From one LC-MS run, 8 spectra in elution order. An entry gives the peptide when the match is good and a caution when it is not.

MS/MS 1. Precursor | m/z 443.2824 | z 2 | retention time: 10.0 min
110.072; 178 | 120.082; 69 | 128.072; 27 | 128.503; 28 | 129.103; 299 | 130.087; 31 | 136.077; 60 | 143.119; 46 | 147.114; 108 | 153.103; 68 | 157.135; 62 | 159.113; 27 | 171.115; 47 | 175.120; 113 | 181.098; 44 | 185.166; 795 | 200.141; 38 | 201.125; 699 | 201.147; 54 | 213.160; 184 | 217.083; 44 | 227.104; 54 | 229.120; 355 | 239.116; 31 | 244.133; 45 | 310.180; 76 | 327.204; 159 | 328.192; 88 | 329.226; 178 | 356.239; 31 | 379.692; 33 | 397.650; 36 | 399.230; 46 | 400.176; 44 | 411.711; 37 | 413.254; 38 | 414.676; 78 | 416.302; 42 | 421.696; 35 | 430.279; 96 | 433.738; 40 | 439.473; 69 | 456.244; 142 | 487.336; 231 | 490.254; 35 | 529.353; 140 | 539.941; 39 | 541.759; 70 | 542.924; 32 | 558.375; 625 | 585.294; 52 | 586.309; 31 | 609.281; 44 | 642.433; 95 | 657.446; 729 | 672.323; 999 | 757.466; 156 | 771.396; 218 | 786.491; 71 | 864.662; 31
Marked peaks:
- 147.114: y1 +K
- 416.302: y3 +LR
- 487.336: y4 +A
- 558.375: y5 +A
- 657.446: y6 +V
- 329.226: y6++
- 229.120: b2 +DI
- 328.192: b3 +V
- 399.230: b4 +A
- 129.103: y1-H2O
- 130.087: y1-NH3
- 310.180: b3-H2O
- 201.125: a2
Peptide call: DIVAALRK - medium
Measured neutral mass: 884.550 Da

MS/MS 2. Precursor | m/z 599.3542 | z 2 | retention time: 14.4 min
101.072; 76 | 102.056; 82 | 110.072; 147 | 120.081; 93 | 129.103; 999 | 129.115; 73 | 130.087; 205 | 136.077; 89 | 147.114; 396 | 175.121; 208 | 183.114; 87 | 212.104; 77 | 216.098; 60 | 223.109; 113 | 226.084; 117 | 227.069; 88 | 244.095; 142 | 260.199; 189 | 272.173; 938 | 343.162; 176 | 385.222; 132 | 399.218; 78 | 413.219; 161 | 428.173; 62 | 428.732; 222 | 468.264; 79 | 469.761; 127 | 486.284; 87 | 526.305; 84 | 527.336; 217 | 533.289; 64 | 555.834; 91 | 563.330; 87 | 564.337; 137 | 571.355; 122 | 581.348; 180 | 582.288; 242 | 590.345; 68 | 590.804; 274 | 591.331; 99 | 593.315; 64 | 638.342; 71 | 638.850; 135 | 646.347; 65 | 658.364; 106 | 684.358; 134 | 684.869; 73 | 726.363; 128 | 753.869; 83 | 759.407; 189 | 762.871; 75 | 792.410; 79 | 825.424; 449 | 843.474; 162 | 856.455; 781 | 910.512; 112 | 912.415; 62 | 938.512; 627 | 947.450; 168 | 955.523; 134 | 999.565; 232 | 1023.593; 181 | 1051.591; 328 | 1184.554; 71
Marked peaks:
- 147.114: y1 +K
- 260.199: y2 +L
- 555.834: y10++
- 428.173: b4
- 726.363: b7 +RAA
- 825.424: b8 +V
- 413.219: b8++
- 938.512: b9 +L
- 469.761: b9++
- 1051.591: b10 +L
- 526.305: b10++
- 129.103: y1-H2O
- 130.087: y1-NH3
- 910.512: a9
- 590.345: prec-H2O++
- 101.072: imm. Q
- 129.115: imm. R
Peptide call: SPQDRAAVLLK - fairly high
PTMs: none
Bonds covered: 6 of 10
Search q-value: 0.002
Source protein: Aldehyde dehydrogenase B (DEACI_0771, A0A8S0WW96)
Position in protein: 66-76
Measured neutral mass: 1196.694 Da

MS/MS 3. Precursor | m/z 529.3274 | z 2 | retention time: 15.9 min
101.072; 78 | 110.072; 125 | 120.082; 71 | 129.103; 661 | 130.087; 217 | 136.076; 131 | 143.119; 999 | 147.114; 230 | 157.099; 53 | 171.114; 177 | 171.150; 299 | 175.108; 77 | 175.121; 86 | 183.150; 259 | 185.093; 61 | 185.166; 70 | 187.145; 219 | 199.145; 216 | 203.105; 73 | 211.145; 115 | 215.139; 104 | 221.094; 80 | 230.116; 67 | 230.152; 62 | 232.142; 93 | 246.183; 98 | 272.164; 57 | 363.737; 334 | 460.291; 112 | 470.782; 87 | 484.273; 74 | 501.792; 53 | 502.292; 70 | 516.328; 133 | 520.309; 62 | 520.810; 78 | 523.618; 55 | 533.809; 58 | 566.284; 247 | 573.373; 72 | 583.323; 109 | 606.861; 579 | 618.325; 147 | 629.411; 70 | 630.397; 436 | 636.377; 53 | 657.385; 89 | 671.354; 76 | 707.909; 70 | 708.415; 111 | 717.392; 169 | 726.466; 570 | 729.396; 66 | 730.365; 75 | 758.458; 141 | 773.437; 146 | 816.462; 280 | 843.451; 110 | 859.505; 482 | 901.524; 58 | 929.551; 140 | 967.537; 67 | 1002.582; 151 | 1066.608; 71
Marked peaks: -
Peptide call: none found
Measured neutral mass: 1056.640 Da

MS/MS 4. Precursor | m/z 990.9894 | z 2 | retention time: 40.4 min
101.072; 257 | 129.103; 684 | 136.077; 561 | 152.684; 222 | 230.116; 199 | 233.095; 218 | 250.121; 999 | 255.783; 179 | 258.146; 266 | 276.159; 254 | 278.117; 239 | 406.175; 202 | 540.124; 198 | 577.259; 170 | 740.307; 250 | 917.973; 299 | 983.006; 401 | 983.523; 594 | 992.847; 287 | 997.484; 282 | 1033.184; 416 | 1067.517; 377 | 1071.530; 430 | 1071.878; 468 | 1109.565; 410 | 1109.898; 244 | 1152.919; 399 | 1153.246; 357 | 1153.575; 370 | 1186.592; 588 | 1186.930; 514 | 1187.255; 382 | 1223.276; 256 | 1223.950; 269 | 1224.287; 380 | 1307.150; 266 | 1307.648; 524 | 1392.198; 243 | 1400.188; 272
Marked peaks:
- 276.159: y2 +EK
- 1071.530: y9
- 1186.592: b10
- 129.103: y1-H2O
- 258.146: y2-H2O
- 136.077: imm. Y
Peptide call: K(ac)GYSIFDGLYAYLGDEK - low / KGYSIFDGLYAYLGDEK(ac) - very low
Measured neutral mass: 1979.964 Da

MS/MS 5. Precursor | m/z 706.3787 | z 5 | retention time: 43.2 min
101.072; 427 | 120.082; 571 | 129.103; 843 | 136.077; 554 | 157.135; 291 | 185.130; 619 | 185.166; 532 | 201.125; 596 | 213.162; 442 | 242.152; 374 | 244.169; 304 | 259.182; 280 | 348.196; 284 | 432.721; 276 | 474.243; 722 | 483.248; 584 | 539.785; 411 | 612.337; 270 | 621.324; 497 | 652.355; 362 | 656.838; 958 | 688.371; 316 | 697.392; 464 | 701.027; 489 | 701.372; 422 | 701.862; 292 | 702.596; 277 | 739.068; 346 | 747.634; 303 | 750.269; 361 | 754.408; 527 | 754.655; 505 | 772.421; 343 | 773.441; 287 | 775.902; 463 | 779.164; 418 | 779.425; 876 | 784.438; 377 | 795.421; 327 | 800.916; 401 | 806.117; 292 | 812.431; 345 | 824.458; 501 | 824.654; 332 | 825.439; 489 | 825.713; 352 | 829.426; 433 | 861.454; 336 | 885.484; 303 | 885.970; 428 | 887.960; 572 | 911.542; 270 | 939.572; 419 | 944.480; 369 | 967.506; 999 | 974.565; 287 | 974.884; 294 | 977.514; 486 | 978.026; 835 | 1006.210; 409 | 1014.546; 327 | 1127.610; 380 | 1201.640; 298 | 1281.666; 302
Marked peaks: -
Peptide call: not identified
Measured neutral mass: 3526.857 Da

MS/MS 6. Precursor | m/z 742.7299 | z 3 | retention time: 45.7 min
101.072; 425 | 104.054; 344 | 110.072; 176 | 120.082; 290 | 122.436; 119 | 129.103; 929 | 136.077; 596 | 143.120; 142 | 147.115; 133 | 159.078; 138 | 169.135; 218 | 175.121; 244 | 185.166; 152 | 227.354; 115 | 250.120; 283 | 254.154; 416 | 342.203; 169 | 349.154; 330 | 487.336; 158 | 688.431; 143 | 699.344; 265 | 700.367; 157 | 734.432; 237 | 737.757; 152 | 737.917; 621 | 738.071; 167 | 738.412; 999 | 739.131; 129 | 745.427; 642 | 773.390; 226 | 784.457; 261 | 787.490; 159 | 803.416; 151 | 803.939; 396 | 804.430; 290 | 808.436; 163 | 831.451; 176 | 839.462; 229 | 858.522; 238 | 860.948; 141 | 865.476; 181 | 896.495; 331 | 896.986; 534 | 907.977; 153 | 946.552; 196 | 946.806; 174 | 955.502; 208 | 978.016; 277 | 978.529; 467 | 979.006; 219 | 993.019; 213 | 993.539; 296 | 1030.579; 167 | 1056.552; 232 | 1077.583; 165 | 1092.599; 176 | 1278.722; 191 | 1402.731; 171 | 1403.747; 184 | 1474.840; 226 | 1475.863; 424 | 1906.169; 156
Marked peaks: -
Peptide call: no reliable match
Measured neutral mass: 2225.168 Da

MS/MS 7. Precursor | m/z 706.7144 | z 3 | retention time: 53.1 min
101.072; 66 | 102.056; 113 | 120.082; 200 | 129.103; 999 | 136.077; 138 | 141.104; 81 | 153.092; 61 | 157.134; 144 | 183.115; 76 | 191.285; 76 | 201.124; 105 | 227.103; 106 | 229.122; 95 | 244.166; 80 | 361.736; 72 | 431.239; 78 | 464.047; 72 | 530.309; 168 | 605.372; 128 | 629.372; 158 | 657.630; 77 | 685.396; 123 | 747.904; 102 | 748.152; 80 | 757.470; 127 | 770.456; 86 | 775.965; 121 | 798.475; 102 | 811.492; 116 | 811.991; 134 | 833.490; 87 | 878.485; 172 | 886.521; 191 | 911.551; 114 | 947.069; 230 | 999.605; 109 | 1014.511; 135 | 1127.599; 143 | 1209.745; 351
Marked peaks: -
Peptide call: no reliable match
Measured neutral mass: 2117.121 Da
Seems to contain ions of: KVSAIADILPILEKVVQAGR, charge 3, m/z 707.44; its peaks: y4 431.239, y5 530.309, y6 629.372, y7 757.470, b8 798.475, b9 911.551

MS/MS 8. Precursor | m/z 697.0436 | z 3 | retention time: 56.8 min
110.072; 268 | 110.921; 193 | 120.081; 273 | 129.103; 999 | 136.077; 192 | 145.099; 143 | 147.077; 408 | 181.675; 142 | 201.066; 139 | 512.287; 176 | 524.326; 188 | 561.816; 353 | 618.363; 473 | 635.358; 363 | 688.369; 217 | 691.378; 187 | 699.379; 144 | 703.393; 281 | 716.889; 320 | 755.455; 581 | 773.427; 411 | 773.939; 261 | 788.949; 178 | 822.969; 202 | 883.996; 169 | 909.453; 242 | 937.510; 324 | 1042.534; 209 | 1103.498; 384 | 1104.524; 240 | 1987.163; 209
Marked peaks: -
Peptide call: not identified
Measured neutral mass: 2088.109 Da

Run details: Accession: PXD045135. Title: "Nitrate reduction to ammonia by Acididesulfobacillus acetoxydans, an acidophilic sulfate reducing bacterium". This one is from Acididesulfobacillus acetoxydans. Cells sonicated, proteins reduced, alkylated, captured by protein aggregation capture, trypsin digested, C8 cleanup; nanoLC EASY-nLC1000 C18 50 min gradient, Orbitrap Exploris 480 DDA, MaxQuant LFQ. Sample conditions: strain: DSM 29876; material: cells; medium: anoxic basal medium with glycerol and yeast extract; time: mid-exponential phase; treatment: sulfate as electron acceptor (20 mM sulfate). Digestion was done with trypsin. Data were collected with HCD fragmentation on Orbitrap Exploris 480.